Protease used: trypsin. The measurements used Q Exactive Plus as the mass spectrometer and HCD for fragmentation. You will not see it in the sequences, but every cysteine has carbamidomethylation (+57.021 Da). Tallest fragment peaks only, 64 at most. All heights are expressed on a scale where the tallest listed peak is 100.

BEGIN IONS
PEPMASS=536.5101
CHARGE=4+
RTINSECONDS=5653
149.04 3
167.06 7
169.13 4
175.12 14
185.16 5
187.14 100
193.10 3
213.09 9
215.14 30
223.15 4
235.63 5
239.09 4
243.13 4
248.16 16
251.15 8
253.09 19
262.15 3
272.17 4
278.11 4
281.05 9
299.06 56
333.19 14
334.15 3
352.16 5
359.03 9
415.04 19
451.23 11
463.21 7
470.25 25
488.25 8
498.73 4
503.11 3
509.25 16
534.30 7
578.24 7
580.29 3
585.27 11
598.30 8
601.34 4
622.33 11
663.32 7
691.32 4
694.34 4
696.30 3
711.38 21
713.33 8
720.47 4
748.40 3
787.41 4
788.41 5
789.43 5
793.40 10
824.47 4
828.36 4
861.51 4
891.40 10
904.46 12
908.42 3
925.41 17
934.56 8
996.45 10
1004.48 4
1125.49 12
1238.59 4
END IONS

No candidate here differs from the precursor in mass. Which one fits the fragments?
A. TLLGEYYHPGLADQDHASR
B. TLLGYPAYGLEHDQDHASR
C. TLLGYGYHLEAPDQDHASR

C, TLLGYGYHLEAPDQDHASR.

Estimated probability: 99%
Marked peaks:
| m/z | ion |
|---|---|
| 175.12 | y1+ |
| 262.15 | y2+ |
| 333.19 | y3+ |
| 470.25 | y4+ |
| 235.63 | y4++ |
| 585.27 | y5+ |
| 713.33 | y6+ |
| 828.36 | y7+ |
| 925.41 | y8+ |
| 463.21 | y8++ |
| 996.45 | y9+ |
| 498.73 | y9++ |
| 1125.49 | y10+ |
| 1238.59 | y11+ |
| 908.42 | y16++ |
| 215.14 | b2+ |
| 696.30 | y6-NH3+ |
| 187.14 | a2+ |
| 213.09 | int(PD) |
| 223.15 | int(HL-CO) |
| 243.13 | int(LE) |
| 251.15 | int(HL) |
| 278.11 | int(GYG) |
Further peaks fit a co-eluting peptide: HDVVFLITK (2+), giving y2+ 248.16, b2+ 253.09, b3+ 352.16, b4+ 451.23, b5+ 598.30, b6+ 711.38, b7+ 824.47, y8+ 934.56